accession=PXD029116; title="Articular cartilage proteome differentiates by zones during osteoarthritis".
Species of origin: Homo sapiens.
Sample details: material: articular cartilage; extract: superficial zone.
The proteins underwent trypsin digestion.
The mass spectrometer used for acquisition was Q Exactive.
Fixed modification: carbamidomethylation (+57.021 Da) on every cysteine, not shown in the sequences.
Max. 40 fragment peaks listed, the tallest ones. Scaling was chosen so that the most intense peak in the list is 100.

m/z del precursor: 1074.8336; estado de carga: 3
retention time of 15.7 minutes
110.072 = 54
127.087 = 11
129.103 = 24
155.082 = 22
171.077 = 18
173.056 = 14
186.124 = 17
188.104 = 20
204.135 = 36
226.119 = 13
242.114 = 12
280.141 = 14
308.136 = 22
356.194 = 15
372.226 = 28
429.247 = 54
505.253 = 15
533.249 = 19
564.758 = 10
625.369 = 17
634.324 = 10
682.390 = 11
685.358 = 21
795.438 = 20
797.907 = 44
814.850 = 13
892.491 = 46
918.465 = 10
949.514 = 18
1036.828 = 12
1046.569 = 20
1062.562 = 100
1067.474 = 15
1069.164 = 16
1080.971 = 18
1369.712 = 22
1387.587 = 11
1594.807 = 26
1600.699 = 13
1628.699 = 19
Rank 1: DGSP(ox)GGKGDRGENGSP(ox)GAPGAP(ox)GHP(ox)GPP(ox)GPVGPAGK
Confidence: unlikely
Observed mass: 3221.479 Da
Labelled peaks: {"1062.562": "y12", "429.247": "y5", "110.072": "imm H", "892.491": "y10", "797.907": "y18^2", "204.135": "y2", "372.226": "y4", "1594.807": "y18", "129.103": "y1-H2O", "155.082": "internal PG", "308.136": "internal P(ox)GH", "795.438": "y9", "1628.699": "b18", "533.249": "internal PGAP(ox)GH", "1080.971": "b24^2", "171.077": "internal P(ox)G", "949.514": "y11", "186.124": "y2-H2O", "625.369": "y7", "1069.164": "precursor-NH3^3", "356.194": "internal P(ox)GGK", "173.056": "b2", "1600.699": "a18", "226.119": "internal GAP", "814.850": "b18^2", "242.114": "internal P(ox)GA", "1387.587": "b15", "682.390": "y8", "127.087": "internal PG-CO", "918.465": "y21^2"}